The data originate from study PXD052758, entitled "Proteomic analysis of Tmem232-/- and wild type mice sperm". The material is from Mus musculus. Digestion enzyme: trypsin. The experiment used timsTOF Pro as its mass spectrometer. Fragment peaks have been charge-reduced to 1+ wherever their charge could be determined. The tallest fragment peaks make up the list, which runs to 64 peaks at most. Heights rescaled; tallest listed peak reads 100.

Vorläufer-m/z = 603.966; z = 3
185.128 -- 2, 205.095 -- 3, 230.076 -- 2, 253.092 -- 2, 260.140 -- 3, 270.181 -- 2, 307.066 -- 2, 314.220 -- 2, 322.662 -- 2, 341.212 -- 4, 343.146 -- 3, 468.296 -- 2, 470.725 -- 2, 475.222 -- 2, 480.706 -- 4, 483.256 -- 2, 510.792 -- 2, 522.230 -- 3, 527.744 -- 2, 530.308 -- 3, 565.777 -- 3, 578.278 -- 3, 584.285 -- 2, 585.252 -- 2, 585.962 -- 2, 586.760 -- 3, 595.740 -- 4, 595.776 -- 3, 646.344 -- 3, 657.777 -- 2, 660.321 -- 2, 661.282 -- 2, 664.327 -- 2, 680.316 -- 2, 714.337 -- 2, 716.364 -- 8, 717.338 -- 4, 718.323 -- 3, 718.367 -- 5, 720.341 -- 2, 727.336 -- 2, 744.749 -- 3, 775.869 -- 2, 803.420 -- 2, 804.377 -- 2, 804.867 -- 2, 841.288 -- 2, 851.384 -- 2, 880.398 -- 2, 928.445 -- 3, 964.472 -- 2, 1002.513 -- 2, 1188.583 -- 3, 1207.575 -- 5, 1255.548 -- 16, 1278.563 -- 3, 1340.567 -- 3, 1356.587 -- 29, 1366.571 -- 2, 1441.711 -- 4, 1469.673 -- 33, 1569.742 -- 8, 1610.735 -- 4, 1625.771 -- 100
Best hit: AIGVLTSGGDAQGMNAAVR with a sodium ion in place of a proton (+21.982 Da); the site is not settled, weak, 40%
Neutral mass: 1808.876 Da
Ions assigned:
m/z 530.308: y5
m/z 718.367: y7
m/z 527.744: y10++
m/z 1255.548: y13
m/z 1356.587: y14
m/z 1469.673: y15
m/z 1625.771: y17
m/z 185.128: b2
m/z 341.212: b4
m/z 964.472: b11
m/z 322.662: y6-NH3++
m/z 775.869: y16-H2O++
m/z 804.377: y17-H2O++
m/z 804.867: y17-NH3++
m/z 270.181: internal-IGV